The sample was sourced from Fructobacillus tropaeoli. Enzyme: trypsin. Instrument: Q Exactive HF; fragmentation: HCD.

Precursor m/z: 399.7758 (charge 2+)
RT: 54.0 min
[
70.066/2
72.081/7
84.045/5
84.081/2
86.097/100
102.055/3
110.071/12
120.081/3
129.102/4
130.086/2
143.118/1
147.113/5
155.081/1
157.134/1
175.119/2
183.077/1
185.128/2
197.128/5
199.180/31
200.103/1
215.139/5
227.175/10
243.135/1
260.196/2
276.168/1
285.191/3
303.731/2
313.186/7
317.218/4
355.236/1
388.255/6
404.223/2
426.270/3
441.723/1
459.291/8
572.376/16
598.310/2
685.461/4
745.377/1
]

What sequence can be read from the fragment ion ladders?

Precursor m/z 399.7758, charge 2+, neutral mass 797.537 Da.

y ladder from the C-terminus, baseline water + proton = 19.018:
y1 147.113: +128.095 = K
y2 260.196: +113.083 = L/I
y3 317.218: +57.022 = G
y4 388.255: +71.037 = A
y5 459.291: +71.036 = A
y6 572.376: +113.085 = L/I
y7 685.461: +113.085 = L/I
Spacing between the final y ion and MH+: 113.08 = L/I

The assignment is LLLAAGIK, and calculation gives its mass as 797.537 Da. The mass differences alone cannot distinguish L from I.

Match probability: 0.99
What each peak is: 84.08 (K-NH3 immonium), 86.10 (L/I immonium), 129.10 (y1-H2O), 130.09 (y1-NH3), 147.11 (y1), 157.13 (LA-CO internal), 185.13 (LA internal), 199.18 (a2), 200.10 (AAG internal), 227.18 (b2), 260.20 (y2), 313.19 (LAAG internal), 317.22 (y3), 388.26 (y4), 459.29 (y5), 572.38 (y6), 685.46 (y7)